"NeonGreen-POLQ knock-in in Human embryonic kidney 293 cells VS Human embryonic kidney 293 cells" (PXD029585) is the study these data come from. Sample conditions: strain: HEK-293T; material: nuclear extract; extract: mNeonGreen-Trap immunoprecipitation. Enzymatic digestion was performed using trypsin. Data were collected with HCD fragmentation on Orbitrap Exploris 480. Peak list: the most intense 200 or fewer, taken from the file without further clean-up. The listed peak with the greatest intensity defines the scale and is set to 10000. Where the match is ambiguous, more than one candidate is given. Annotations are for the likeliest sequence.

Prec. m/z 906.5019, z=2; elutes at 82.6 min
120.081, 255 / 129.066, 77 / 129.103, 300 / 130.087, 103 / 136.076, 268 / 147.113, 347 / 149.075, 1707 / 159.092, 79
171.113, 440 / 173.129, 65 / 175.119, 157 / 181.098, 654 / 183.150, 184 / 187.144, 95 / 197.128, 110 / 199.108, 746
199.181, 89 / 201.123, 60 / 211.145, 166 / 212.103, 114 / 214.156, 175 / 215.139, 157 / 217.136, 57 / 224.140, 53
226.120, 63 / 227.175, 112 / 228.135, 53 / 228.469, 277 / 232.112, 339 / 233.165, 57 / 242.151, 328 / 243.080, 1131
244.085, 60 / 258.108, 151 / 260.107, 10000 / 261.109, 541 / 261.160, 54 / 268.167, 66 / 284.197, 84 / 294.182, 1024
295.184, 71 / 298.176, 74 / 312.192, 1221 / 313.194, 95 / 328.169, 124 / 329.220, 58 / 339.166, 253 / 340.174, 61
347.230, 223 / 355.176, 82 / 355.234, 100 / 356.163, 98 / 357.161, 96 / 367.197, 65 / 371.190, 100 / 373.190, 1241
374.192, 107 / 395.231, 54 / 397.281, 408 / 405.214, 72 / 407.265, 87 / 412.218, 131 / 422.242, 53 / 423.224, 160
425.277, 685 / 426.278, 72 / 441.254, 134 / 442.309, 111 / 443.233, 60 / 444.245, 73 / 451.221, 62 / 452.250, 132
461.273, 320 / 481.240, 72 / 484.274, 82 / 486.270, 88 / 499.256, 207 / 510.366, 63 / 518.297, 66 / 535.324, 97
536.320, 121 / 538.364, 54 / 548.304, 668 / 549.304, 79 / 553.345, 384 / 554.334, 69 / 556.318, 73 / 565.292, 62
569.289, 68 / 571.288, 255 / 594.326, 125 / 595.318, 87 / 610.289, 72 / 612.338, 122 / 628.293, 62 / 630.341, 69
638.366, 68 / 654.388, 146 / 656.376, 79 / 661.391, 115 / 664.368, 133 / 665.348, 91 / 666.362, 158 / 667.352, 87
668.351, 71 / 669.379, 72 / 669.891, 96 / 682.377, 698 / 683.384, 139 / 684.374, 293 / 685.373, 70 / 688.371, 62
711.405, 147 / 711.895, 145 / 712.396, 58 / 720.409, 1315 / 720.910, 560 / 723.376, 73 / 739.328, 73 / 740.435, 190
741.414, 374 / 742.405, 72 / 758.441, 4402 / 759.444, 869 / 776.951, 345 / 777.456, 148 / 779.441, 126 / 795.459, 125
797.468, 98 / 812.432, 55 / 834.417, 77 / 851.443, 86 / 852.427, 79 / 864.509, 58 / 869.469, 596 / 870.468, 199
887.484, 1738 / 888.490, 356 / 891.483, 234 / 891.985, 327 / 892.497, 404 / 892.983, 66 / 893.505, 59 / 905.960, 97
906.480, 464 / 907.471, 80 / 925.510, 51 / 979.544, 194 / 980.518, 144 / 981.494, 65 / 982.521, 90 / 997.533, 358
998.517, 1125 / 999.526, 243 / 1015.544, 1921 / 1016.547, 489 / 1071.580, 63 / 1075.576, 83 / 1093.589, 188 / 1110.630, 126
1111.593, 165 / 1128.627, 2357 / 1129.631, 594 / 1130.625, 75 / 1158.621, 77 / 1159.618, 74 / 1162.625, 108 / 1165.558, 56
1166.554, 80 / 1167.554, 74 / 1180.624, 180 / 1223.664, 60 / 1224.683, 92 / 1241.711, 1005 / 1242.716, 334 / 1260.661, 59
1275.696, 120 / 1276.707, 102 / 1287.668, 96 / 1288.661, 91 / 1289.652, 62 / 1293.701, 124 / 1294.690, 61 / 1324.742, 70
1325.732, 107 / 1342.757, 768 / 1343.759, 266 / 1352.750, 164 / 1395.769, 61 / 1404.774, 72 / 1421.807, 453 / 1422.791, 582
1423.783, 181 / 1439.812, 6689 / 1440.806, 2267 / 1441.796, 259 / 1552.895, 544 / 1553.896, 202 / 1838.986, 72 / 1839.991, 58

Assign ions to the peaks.
147.113 y1 +K, 347.230 y3 +SL, 461.273 y4 +N, 548.304 y5 +S, 661.391 y6 +L, 758.441 y7 +P, 887.484 y8 +E, 444.245 y8++, 1015.544 y9 +Q, 1128.627 y10 +L, 1241.711 y11 +L, 1342.757 y12 +T, 1439.812 y13 +P, 720.409 y13++, 1552.895 y14 +I, 776.951 y14++, 260.107 b2 +MQ, 373.190 b3 +I, 571.288 b5 +PT, 684.374 b6 +L, 129.103 y1-H2O, 130.087 y1-NH3, 329.220 y3-H2O, 740.435 y7-H2O, 741.414 y7-NH3, 869.469 y8-H2O, 997.533 y9-H2O, 998.517 y9-NH3, 1111.593 y10-NH3, 1224.683 y11-NH3, 1324.742 y12-H2O, 1325.732 y12-NH3, 1421.807 y13-H2O, 1422.791 y13-NH3, 711.405 y13-H2O++, 711.895 y13-NH3++, 243.080 b2-NH3, 355.176 b3-H2O, 356.163 b3-NH3, 666.362 b6-H2O, 667.352 b6-NH3, 232.112 a2, 656.376 a6, 171.113 internal PT-CO, 173.129 internal LS-CO, 181.098 internal PT-H2O, 183.150 internal IP-CO, 187.144 internal TL-CO, 197.128 internal TL-H2O, 199.108 internal PT, 199.181 internal LL-CO, 201.123 internal LS, 211.145 internal IP, 214.156 internal QI-CO, 215.139 internal TL, 227.175 internal LL, 242.151 internal QI, 258.108 internal QE, 294.182 internal IPT-H2O, 298.176 internal PLS, 312.192 internal IPT, 355.234 internal LLQ, 371.190 internal LQE, 412.218 internal PLSN, 425.277 internal IPTL, 484.274 internal LLQE, 612.338 internal PLSNSL, 682.377 internal PTLLQE, 244.085 b2-NH3 isotope, 261.109 b2 isotope, 295.184 internal IPT-H2O isotope, 313.194 internal IPT isotope, 374.192 b3 isotope, 426.278 internal IPTL isotope, 549.304 y5 isotope, 668.351 b6-NH3 isotope, 683.384 internal PTLLQE isotope, 685.373 b6 isotope, 712.396 y13-NH3++ isotope, 720.910 y13++ isotope, 759.444 y7 isotope, 777.456 y14++ isotope, 870.468 y8-H2O isotope, 888.490 y8 isotope, 999.526 y9-NH3 isotope, 1016.547 y9 isotope, 1129.631 y10 isotope, 1130.625 y10 2nd isotope, 1242.716 y11 isotope, 1343.759 y12 isotope, 1423.783 y13-NH3 isotope, 1440.806 y13 isotope, 1553.896 y14 isotope

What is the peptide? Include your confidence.
MQIPTLLQEPLSNSLK
Chance of being right: 0.99

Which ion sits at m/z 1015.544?
m/z 1015.544 is labelled y9, which refers to the last 9 residues (QEPLSNSLK), charge 1+.

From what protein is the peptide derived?
Transcriptional regulator Kaiso (ZBTB33, Q86T24), residues 375 to 390.